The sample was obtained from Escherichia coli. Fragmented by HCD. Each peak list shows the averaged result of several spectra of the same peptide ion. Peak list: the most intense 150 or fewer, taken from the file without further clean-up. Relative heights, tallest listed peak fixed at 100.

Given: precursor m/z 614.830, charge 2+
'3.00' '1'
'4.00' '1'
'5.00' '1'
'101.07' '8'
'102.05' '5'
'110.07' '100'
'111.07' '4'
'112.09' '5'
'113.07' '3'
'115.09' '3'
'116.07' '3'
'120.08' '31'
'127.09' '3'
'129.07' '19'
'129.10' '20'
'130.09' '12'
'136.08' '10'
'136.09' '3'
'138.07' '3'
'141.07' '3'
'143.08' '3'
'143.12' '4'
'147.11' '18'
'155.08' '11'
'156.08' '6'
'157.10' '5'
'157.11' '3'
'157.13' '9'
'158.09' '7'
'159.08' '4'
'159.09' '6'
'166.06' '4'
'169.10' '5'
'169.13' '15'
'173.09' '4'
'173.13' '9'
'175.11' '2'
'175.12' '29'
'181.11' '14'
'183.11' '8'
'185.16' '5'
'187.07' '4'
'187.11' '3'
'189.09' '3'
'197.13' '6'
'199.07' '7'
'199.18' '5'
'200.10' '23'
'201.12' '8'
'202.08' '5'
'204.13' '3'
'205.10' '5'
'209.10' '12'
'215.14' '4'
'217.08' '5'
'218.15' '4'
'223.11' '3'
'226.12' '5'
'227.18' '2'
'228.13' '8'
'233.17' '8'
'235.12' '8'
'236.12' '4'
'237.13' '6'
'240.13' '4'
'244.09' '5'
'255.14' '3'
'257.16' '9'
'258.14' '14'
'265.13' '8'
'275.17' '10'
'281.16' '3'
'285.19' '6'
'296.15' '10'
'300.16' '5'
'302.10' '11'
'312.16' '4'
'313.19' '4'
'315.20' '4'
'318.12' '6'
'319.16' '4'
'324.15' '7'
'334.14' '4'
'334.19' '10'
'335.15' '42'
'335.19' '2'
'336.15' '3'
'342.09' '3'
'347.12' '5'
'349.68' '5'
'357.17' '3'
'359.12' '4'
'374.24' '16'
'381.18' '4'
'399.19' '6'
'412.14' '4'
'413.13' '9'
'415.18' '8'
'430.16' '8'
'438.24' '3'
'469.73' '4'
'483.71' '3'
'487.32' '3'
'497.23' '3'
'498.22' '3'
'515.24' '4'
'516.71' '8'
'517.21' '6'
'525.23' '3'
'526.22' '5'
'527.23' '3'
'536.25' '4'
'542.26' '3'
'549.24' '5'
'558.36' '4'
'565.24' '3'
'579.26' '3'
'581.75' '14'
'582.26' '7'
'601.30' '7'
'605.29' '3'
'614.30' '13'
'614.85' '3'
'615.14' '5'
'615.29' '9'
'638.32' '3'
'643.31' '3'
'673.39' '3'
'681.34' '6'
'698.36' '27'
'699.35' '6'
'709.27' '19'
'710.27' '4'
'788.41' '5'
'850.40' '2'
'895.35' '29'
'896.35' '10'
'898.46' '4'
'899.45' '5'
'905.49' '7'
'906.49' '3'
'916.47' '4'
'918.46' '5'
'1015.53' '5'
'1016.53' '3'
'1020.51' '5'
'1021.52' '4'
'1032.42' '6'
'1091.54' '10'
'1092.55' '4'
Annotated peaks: 147.11 y1, 275.17 y2, 374.24 y3, 487.32 y4, 558.36 y5, 673.39 y6, 788.41 y7, 916.47 y8, 129.07 b2, 200.10 b3, 313.19 b4, 129.10 y1-H2O, 130.09 y1-NH3, 257.16 y2-H2O, 258.14 y2-NH3, 898.46 y8-H2O, 899.45 y8-NH3, 101.07 a2, 285.19 a4
Peptide candidates:
#1 AGALQDDAIVQK	near certain
Chemical formula: C52H89N15O19 | Theoretical neutral mass: 1227.6459 Da | Bond coverage: 10 of 11 | Protein's organism: Escherichia coli | Order taken from the database: A1-G2